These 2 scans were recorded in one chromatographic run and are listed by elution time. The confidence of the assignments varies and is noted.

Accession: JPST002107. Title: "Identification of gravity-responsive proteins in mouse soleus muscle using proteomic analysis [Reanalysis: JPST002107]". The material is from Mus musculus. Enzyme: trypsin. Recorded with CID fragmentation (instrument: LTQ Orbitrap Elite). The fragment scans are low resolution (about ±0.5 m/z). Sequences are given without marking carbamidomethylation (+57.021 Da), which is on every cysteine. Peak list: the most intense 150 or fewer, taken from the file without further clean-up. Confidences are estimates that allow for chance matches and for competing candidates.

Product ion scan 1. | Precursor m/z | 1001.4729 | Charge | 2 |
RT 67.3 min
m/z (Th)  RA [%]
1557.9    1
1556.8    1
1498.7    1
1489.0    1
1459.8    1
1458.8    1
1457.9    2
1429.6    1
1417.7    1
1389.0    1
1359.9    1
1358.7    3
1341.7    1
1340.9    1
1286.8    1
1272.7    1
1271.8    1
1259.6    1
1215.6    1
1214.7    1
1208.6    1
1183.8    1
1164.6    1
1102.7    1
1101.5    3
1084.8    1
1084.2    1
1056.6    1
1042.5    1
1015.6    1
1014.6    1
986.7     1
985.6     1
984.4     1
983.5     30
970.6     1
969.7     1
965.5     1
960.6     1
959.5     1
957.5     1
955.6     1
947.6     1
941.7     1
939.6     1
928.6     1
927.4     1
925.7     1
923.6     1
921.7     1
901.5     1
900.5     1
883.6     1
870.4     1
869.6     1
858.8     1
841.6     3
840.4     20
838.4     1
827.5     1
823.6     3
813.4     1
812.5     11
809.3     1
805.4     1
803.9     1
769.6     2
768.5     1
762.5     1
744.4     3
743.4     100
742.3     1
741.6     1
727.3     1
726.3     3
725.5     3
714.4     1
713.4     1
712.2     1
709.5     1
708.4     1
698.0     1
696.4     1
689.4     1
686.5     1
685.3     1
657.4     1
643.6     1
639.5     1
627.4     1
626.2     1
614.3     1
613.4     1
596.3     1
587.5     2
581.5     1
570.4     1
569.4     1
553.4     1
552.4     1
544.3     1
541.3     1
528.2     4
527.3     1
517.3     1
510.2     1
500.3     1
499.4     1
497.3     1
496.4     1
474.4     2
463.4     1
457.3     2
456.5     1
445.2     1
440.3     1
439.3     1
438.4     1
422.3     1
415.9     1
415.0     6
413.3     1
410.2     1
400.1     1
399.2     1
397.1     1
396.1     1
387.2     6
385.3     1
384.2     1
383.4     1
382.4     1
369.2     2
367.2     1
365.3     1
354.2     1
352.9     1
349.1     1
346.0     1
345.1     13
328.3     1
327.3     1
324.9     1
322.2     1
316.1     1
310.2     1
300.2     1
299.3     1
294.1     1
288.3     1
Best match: not identified

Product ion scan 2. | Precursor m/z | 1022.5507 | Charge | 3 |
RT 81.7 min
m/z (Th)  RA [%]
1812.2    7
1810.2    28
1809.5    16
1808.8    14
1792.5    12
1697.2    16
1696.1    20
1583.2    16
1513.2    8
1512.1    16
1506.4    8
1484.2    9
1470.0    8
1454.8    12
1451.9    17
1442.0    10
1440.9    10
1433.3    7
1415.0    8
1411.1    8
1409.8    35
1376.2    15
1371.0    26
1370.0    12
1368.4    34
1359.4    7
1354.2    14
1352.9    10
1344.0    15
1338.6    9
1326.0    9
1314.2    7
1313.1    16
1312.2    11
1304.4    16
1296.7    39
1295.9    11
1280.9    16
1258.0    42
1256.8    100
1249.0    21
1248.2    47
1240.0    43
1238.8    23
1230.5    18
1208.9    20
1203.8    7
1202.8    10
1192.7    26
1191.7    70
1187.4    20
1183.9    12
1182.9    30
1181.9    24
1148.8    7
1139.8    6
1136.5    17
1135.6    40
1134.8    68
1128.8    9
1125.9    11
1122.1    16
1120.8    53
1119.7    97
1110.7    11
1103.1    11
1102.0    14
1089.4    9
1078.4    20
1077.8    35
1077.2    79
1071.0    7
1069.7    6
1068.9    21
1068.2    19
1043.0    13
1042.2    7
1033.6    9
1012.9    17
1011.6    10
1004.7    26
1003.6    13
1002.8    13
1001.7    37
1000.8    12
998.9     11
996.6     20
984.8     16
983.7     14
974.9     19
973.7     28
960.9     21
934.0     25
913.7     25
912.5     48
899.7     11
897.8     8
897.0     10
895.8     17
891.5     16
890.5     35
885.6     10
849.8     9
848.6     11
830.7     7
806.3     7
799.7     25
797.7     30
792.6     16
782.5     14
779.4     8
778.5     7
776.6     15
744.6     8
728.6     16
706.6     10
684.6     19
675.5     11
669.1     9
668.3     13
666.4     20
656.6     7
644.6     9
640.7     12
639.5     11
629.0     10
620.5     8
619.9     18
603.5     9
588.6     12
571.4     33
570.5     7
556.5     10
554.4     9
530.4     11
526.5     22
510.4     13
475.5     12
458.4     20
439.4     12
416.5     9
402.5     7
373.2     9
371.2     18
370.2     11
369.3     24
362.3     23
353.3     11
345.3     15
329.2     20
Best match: IAEQELLDASERVQLLHTQNTSLINTK at M+1
ID confidence: 0.65
Lower-ranked matches: IAEQELLDASERVQ(deam)LLHTQNTSLINTK (0.10)
Peak labels under the best match:
  362.3 y3
  475.5 y4
  588.6 y5
  675.5 y6
  776.6 y7
  890.5 y8
  1119.7 y10
  1256.8 y11
  806.3 y14(2+)
  1077.2 y19(2+)
  1134.8 y20(2+)
  1248.2 y22(2+)
  1440.9 y25(2+)
  571.4 b5
  912.5 b8
  1454.8 b13
  848.6 b15(2+)
  1295.9 b23(2+)
  345.3 y3-NH3
  570.5 y5-H2O
  554.4 b5-NH3
  666.4 b6-H2O
  973.7 b17(2+) or b26(3+)
  1238.8 y11-H2O or y22-H2O(2+)
  891.5 y8 iso1
  913.7 b8 iso1
  1120.8 y10 iso1
  1258.0 y11 iso1